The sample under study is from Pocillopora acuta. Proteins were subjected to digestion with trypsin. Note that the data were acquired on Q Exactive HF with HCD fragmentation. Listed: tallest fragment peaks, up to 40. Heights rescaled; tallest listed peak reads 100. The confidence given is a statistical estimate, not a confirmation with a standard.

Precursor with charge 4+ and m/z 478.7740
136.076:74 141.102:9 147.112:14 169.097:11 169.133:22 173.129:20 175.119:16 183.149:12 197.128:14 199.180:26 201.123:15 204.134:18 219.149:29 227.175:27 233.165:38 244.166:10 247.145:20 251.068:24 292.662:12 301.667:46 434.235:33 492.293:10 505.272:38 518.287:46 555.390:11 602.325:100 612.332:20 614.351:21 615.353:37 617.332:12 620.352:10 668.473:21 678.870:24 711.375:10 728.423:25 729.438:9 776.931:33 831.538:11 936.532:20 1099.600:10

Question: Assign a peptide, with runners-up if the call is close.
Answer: VFIPVKEYPKFNFVGK
Confidence: 99%

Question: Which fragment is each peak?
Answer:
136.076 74 imm. Y
141.102 9 ?
147.112 14 y1+
169.097 11 ?
169.133 22 ?
173.129 20 ?
175.119 16 ?
183.149 12 ?
197.128 14 ?
199.180 26 ?
201.123 15 ?
204.134 18 y2+
219.149 29 a2+
227.175 27 ?
233.165 38 ?
244.166 10 ?
247.145 20 b2+
251.068 24 ?
292.662 12 ?
301.667 46 ?
434.235 33 ?
492.293 10 ?
505.272 38 ?
518.287 46 y13+++
555.390 11 ?
602.325 100 ?
612.332 20 ?
614.351 21 ?
615.353 37 ?
617.332 12 int PVKEY
620.352 10 ?
668.473 21 ?
678.870 24 y11++
711.375 10 y6+
728.423 25 ?
729.438 9 ?
776.931 33 y13++
831.538 11 ?
936.532 20 y8+
1099.600 10 y9+